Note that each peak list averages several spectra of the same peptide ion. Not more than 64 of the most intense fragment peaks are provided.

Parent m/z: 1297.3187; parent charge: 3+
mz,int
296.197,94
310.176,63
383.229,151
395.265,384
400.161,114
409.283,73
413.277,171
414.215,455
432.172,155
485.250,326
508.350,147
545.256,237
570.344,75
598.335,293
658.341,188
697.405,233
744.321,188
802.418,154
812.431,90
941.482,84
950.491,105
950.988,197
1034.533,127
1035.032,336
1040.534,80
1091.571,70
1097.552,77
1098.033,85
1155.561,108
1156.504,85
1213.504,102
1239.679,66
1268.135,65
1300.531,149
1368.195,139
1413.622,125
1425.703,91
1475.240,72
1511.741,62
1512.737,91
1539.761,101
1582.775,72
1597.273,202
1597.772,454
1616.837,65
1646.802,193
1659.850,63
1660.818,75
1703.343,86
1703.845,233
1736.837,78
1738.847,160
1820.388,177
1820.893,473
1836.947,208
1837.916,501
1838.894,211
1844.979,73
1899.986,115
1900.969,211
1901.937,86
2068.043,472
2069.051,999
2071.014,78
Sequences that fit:
1) LHYALVDEVDSILIDEARTPLIISGPAEDSSEMYK: near certain, 99%
Mods: none
Formula: C172H273N41O59S
Calculated monoisotopic mass: 3888.9343 Da
Bonds covered: 18 of 34
Taxon: Escherichia coli
Order not fixed by the main ion series: L1-H2, S11-I12, L13-D15, E16-R18, P20-I22, G25-D29, S30-M33, Y34-K35
Annotation: 310.176 is y2; 414.215 is b3; 485.250 is b4; 570.344 is a5; 598.335 is b5; 697.405 is b6; 744.321 is y6; 812.431 is b7; 941.482 is b8; 1040.534 is b9; 1097.552 is y20²⁺; 1155.561 is b10; 1213.504 is y11; 1268.135 is y23²⁺; 1300.531 is y12; 1368.195 is y25²⁺; 1413.622 is y13; 1425.703 is y26²⁺; 1475.240 is y27²⁺; 1539.761 is y28²⁺; 1597.273 is y29²⁺; 1597.772 is y29²⁺ M+1; 1646.802 is y30²⁺; 1703.343 is y31²⁺; 1703.845 is y31²⁺ M+1; 1736.837 is y16; 1738.847 is y32²⁺; 1820.388 is y33²⁺; 1820.893 is y33²⁺ M+1; 1837.916 is y17; 1838.894 is y17 M+1

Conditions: The specimen is from Escherichia coli. Note that fragmentation was by HCD.